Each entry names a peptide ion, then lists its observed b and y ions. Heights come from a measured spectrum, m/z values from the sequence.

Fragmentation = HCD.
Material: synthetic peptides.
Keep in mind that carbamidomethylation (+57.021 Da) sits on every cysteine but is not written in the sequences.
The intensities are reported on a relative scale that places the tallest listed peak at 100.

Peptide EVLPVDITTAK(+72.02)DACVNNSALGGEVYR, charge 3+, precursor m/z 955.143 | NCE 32
'175.119' '91' (y(1))
'219.129' '1' (y(3)++)
'229.118' '75' (b(2))
'338.182' '20' (y(2))
'342.202' '18' (b(3))
'397.214' '4' (y(7)++)
'538.324' '12' (b(5))
'566.293' '16' (y(4))
'623.315' '19' (y(5))
'653.350' '14' (b(6))
'680.336' '100' (y(6))
'719.841' '2' (y(13)++)
'766.435' '12' (b(7))
'793.420' '23' (y(7))
'842.927' '3' (b(15)++)
'864.457' '24' (y(8))
'867.482' '3' (b(8))
'912.931' '6' (y(16)++)
'951.489' '39' (y(9))
'1065.532' '12' (y(10))
'1121.057' '3' (b(21)++)
'1149.568' '11' (b(22)++)
'1179.575' '29' (y(11))
'1239.683' '3' (b(11))
'1278.644' '30' (y(12))
'1438.674' '7' (y(13))
'1684.846' '2' (b(15))

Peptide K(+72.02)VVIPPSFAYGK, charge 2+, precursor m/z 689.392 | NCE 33
'147.113' '18' (y(1))
'204.134' '24' (y(2))
'300.192' '37' (b(2))
'367.198' '3' (y(3))
'399.260' '35' (b(3))
'433.724' '4' (y(8)++)
'438.235' '16' (y(4))
'512.344' '3' (b(4))
'672.335' '2' (y(6))
'769.388' '7' (y(7))
'866.441' '100' (y(8))
'979.525' '15' (y(9))
'1078.593' '10' (y(10))

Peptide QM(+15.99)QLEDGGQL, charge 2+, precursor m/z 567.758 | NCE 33
'132.102' '51' (y(1))
'260.160' '18' (y(2))
'276.101' '46' (b(2))
'404.160' '35' (b(3))
'489.230' '21' (y(5))
'517.244' '100' (b(4))
'646.286' '46' (b(5))
'761.313' '25' (b(6))
'818.335' '20' (b(7))
'875.356' '18' (b(8))

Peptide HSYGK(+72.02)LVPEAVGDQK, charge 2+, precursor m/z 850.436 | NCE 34
'147.113' '16' (y(1))
'225.098' '67' (b(2))
'275.171' '34' (y(2))
'388.162' '11' (b(3))
'390.198' '7' (y(3))
'447.220' '55' (y(4))
'546.288' '20' (y(5))
'617.325' '34' (y(6))
'645.299' '24' (b(5))
'758.383' '50' (b(6))
'843.421' '100' (y(8))
'857.452' '62' (b(7))
'942.489' '15' (y(9))
'1055.573' '11' (y(10))

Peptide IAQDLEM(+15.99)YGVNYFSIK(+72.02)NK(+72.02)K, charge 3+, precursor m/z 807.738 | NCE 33
'147.113' '23' (y(1))
'185.128' '12' (b(2))
'313.187' '12' (b(3))
'347.229' '28' (y(2))
'387.740' '4' (y(5)++)
'428.214' '15' (b(4))
'431.256' '4' (y(6)++)
'461.272' '49' (y(3))
'504.790' '6' (y(7)++)
'541.298' '8' (b(5))
'661.388' '77' (y(4))
'670.341' '8' (b(6))
'774.472' '31' (y(5))
'817.376' '18' (b(7))
'861.504' '100' (y(6))
'980.439' '11' (b(8))
'1008.572' '65' (y(7))
'1037.461' '19' (b(9))
'1136.529' '10' (b(10))
'1171.636' '22' (y(8))
'1250.572' '13' (b(11))
'1285.679' '20' (y(9))
'1384.747' '3' (y(10))
'1413.635' '7' (b(12))
'1441.769' '4' (y(11))

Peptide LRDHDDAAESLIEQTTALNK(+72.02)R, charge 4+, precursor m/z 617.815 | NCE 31
'175.119' '43' (y(1))
'301.685' '8' (y(4)++)
'319.156' '63' (b(5)++)
'337.203' '10' (y(5)++)
'375.235' '21' (y(2))
'376.670' '36' (b(6)++)
'387.727' '4' (y(6)++)
'408.527' '5' (b(11)+++)
'412.188' '63' (b(7)++)
'446.221' '19' (b(12)+++)
'447.707' '44' (b(8)++)
'489.278' '39' (y(3))
'512.228' '24' (b(9)++)
'522.278' '12' (b(4))
'555.744' '100' (b(10)++)
'599.287' '34' (b(16)+++)
'602.362' '60' (y(4))
'612.286' '28' (b(11)++)
'637.305' '1' (b(5))
'668.828' '22' (b(12)++)
'673.399' '58' (y(5))
'733.350' '30' (b(13)++)
'765.380' '13' (b(20)+++)
'774.447' '53' (y(6))
'797.379' '6' (b(14)++)
'823.369' '8' (b(7))
'823.441' '6' (y(14)++)
'875.495' '35' (y(7))
'894.406' '13' (b(8))
'898.427' '1' (b(16)++)
'990.487' '1' (b(18)++)
'1003.553' '7' (y(8))
'1023.449' '1' (b(9))
'1110.481' '25' (b(10))
'1132.596' '7' (y(9))
'1223.565' '20' (b(11))
'1336.649' '1' (b(12))

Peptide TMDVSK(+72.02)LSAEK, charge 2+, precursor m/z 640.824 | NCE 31
'147.113' '25' (y(1))
'233.095' '49' (b(2))
'276.155' '7' (y(2))
'347.193' '20' (y(3))
'348.122' '71' (b(3))
'417.732' '6' (y(7)++)
'434.225' '33' (y(4))
'447.191' '9' (b(4))
'503.250' '1' (b(9)++)
'534.223' '1' (b(5))
'547.309' '24' (y(5))
'590.300' '4' (y(10)++)
'747.425' '17' (y(6))
'834.457' '75' (y(7))
'847.423' '4' (b(7))
'933.525' '39' (y(8))
'1048.552' '100' (y(9))
'1134.535' '5' (b(10))
'1179.593' '5' (y(10))

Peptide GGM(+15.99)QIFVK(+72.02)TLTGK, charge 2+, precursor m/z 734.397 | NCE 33
'115.050' '1' (b(2))
'147.113' '10' (y(1))
'204.134' '25' (y(2))
'262.086' '38' (b(3))
'305.182' '40' (y(3))
'390.144' '33' (b(4))
'418.266' '21' (y(4))
'483.287' '3' (y(8)++)
'503.228' '10' (b(5))
'519.314' '40' (y(5))
'650.297' '4' (b(6))
'719.430' '42' (y(6))
'749.365' '2' (b(7))
'818.498' '35' (y(7))
'949.481' '6' (b(8))
'965.567' '100' (y(8))
'1078.651' '27' (y(9))
'1206.709' '13' (y(10))

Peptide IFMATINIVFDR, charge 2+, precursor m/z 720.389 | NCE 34
'175.119' '38' (y(1))
'261.160' '10' (b(2))
'290.146' '4' (y(2))
'437.214' '10' (y(3))
'536.283' '14' (y(4))
'791.412' '2' (b(7))
'977.541' '100' (y(8))